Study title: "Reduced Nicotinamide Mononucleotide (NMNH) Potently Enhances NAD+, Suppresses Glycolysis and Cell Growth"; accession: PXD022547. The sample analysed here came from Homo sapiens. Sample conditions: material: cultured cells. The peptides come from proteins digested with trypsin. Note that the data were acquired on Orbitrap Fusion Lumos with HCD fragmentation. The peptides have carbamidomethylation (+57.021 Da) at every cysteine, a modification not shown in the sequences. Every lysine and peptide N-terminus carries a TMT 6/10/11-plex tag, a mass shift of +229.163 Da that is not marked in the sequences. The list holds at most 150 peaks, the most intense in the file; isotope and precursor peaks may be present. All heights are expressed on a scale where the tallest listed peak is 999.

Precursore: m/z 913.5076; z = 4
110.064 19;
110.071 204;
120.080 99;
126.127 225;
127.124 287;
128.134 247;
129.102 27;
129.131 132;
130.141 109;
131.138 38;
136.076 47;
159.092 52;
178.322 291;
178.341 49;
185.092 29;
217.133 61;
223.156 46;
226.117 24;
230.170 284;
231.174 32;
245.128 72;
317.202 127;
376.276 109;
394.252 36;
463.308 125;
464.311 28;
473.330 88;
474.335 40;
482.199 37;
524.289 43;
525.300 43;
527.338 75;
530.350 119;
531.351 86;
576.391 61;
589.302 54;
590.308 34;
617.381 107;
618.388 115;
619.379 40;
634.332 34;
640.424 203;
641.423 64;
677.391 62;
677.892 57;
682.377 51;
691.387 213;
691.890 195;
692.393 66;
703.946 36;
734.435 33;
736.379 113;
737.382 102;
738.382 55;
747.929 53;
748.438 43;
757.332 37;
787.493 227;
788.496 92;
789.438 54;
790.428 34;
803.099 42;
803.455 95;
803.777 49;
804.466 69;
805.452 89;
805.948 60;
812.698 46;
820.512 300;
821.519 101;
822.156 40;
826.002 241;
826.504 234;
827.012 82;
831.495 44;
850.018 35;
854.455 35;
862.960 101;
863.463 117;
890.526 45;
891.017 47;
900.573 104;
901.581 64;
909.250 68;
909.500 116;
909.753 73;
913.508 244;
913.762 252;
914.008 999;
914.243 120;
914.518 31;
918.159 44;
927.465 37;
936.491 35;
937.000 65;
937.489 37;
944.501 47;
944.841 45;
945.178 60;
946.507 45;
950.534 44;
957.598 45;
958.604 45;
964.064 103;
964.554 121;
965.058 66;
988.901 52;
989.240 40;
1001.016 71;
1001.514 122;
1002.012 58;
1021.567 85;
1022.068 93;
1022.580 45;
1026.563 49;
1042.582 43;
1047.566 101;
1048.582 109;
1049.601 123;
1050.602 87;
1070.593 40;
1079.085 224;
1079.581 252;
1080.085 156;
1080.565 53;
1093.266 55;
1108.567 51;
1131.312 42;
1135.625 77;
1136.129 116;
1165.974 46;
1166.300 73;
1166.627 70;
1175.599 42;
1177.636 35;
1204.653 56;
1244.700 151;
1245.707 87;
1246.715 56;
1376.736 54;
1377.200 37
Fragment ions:
376.276	y1
463.308	y2
576.391	y3
820.512	y5
703.946	y8^2
826.002	y10^2
890.526	y11^2
964.064	y12^2
1021.567	y13^2
1079.085	y14^2
1135.625	y15^2
803.099	y16^3
317.202	b1
527.338	b3
640.424	b4
787.493	b5
900.573	b6
957.598	b7
1244.700	b10
691.387	b11^2
747.929	b12^2
805.452	b13^2
862.960	b14^2
936.491	b15^2
1001.016	b16^2
944.501	b21^3
223.156	y2-H2O^2
682.377	b11-H2O^2
909.250	p-NH3^4
913.508	p^4
217.133	internal-PF-CO
226.117	internal-QP
245.128	internal-PF
734.435	internal-FKTQ
831.495	internal-PFKTQ
110.071	imm(H)
120.080	imm(F)
230.170	tag ion
126.127	reporter ion
127.124	reporter ion
128.134	reporter ion
129.131	reporter ion
130.141	reporter ion
131.138	reporter ion
231.174	tag ion 13C
464.311	y2 13C
641.423	b4 13C
691.890	b11^2 13C
692.393	b11^2 13C2
788.496	b5 13C
805.948	b13^2 13C
821.519	y5 13C
826.504	y10^2 13C
827.012	y10^2 13C2
863.463	b14^2 13C
901.581	b6 13C
909.500	p-NH3^4 13C
909.753	p-NH3^4 13C2
913.762	p^4 13C
914.008	p^4 13C2
937.000	b15^2 13C
944.841	b21^3 13C
945.178	b21^3 13C2
958.604	b7 13C
1001.514	b16^2 13C
1002.012	b16^2 13C2
1022.068	y13^2 13C
1079.581	y14^2 13C
1080.085	y14^2 13C2
1136.129	y15^2 13C
1245.707	b10 13C
1246.715	b10 13C2
Peptide matches:
1. SPIIFIGTGEHIDDFEPFKTQPFISK [very strong]
Calculated monoisotopic mass: 3650.0005 Da
Precursor mass error: +0.2 ppm
Matched intensity: 68%
Cleavages seen: 18 of 25
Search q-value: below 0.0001
Protein: Signal recognition particle subunit SRP54 (SRP54, P61011)
Residues: 268-293
Organism: Homo sapiens
Measured neutral mass: 3650.001 Da
Order taken from the database: P2-I3, T8-E10, P17-F18, K19-Q21, P22-F23